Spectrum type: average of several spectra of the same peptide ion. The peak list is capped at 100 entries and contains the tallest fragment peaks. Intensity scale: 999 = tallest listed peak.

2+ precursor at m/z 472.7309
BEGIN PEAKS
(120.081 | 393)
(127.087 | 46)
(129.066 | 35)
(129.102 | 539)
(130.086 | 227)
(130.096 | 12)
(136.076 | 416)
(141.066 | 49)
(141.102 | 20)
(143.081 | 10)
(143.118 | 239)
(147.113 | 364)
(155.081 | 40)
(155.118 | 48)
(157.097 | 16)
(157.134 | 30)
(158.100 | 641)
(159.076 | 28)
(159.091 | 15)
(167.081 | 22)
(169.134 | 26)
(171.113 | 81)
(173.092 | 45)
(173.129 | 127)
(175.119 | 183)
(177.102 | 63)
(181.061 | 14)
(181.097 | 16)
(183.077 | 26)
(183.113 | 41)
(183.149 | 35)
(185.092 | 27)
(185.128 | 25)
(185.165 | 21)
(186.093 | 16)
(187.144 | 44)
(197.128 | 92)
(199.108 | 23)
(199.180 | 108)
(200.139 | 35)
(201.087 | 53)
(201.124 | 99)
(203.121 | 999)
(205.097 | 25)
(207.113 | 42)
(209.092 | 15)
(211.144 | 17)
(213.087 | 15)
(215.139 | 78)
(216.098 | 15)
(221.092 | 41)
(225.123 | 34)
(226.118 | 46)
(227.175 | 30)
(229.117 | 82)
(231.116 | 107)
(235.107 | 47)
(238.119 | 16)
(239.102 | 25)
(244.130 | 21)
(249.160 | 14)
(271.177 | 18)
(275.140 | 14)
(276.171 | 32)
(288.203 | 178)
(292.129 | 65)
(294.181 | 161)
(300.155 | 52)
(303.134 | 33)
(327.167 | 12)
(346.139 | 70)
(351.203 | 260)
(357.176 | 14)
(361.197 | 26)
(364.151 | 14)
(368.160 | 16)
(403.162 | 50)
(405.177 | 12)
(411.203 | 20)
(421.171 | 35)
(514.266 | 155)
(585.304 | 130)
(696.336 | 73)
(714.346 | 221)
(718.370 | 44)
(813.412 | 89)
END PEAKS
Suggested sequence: MVEAYGFK
Confidence: 99%
Alternative assignments: none in contention
Modifications: none
Bonds covered: 7 of 7
Residues the ladder does not order: none
Fragment assignments:
| m/z | ion |
|---|---|
| 120.081 | immonium F |
| 129.102 | y1-H2O |
| 130.086 | y1-NH3 |
| 136.076 | immonium Y |
| 147.113 | y1 |
| 173.092 | EA-CO internal |
| 177.102 | GF-CO internal |
| 183.077 | EA-H2O internal |
| 201.087 | EA internal |
| 201.124 | VE-CO internal |
| 203.121 | a2 |
| 205.097 | GF internal |
| 207.113 | AY-CO internal |
| 221.092 | YG internal |
| 229.117 | VE internal |
| 231.116 | b2 |
| 235.107 | AY internal |
| 276.171 | y2-H2O |
| 292.129 | AYG internal |
| 294.181 | y2 |
| 300.155 | VEA internal |
| 346.139 | EAY-H2O internal |
| 351.203 | y3 |
| 364.151 | EAY internal |
| 368.160 | YGF internal |
| 421.171 | EAYG internal |
| 514.266 | y4 |
| 585.304 | y5 |
| 696.336 | y6-H2O |
| 714.346 | y6 |
| 813.412 | y7 |

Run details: Species: Escherichia coli. Fragmented using HCD.